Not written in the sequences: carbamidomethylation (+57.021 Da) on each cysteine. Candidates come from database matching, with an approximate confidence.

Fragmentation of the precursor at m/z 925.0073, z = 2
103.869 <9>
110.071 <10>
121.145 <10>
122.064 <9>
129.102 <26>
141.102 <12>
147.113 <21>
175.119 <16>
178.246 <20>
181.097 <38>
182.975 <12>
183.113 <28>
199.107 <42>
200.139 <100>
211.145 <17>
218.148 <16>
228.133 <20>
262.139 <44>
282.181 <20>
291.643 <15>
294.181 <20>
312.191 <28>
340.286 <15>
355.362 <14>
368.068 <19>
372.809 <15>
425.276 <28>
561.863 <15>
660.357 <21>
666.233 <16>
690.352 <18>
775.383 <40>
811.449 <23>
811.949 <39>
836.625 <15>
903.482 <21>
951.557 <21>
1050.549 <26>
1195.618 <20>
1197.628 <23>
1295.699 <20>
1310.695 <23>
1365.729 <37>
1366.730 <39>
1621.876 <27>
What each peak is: {"147.113": "y1", "262.139": "y2", "660.357": "y6", "775.383": "y7", "903.482": "y8", "1050.549": "y9", "1197.628": "y10", "1310.695": "y11", "1621.876": "y14", "811.449": "y14 2+", "228.133": "b2", "129.102": "y1-H2O", "200.139": "a2", "294.181": "int IPT-H2O", "312.191": "int IPT", "425.276": "int IPTI", "811.949": "y14 2+ isotope"}
Top candidate: NIPTILFFKN[Deamidated]GELVDK 99%
Chemical formula: C87H137N19O25 | Error: -1.8 ppm | Matched intensity: 50% | Bonds covered: 9 of 15 | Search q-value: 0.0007 | Protein's organism: Prevotella intermedia | Neutral mass: 1848.000 Da

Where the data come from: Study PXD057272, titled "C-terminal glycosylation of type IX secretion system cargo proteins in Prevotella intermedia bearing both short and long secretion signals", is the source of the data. Species: Prevotella intermedia ATCC 25611 = DSM 20706. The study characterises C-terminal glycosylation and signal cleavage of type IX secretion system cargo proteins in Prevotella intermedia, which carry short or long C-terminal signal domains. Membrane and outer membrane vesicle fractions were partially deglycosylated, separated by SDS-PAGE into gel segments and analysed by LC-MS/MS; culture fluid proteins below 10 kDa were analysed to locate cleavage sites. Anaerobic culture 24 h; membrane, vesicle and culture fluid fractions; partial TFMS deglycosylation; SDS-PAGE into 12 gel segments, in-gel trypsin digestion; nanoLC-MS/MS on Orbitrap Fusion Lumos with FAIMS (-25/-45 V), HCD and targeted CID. Recorded for this sample: strain: ATCC 25611; medium: brain-heart infusion and tryptic soy broth with hemin, vitamin K and cysteine; time: 24 h growth. Digestion enzyme: trypsin. Source instrument: Orbitrap Fusion Lumos.